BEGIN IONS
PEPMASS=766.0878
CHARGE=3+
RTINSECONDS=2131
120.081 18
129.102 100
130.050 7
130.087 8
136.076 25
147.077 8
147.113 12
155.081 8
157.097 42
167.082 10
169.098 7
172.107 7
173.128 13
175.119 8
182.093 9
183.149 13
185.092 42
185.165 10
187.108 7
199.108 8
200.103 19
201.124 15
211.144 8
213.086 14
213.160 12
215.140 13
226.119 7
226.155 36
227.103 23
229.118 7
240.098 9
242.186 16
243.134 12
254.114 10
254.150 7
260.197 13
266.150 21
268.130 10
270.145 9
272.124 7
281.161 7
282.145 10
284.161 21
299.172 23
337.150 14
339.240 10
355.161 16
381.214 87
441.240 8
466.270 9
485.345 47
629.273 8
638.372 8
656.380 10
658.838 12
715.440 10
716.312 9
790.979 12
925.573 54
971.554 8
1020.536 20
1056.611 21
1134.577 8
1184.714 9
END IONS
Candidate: SPSTVEDPSVLKMPLTEPKLK
Est. probability: 0.99
Other possibilities: -
Molecular formula: C102H174N24O33S
Cleavages seen: 10 of 20
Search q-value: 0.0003
Measured neutral mass: 2295.242 Da
Stretches of unproven order: S1-P2, T4-D7, P8-L11, P14-L15, T16-E17, P18-K19
Labelled peaks: 129.102 -> y1-H2O, 130.087 -> y1-NH3, 147.113 -> y1, 157.097 -> a2, 167.082 -> b2-H2O, 185.092 -> b2, 242.186 -> y2-H2O, 254.114 -> b3-H2O, 260.197 -> y2, 266.150 -> internal PSV-H2O, 272.124 -> b3, 284.161 -> internal PSV, 339.240 -> internal PKL, 355.161 -> b4-H2O, 485.345 -> y4, 656.380 -> internal PSVLKM, 715.440 -> y6, 716.312 -> b7, 790.979 -> y14++, 925.573 -> y8, 1056.611 -> y9, 1184.714 -> y10

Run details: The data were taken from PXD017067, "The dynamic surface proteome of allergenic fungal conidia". For digestion, trypsin was used. Measurements were performed with Q Exactive as the instrument.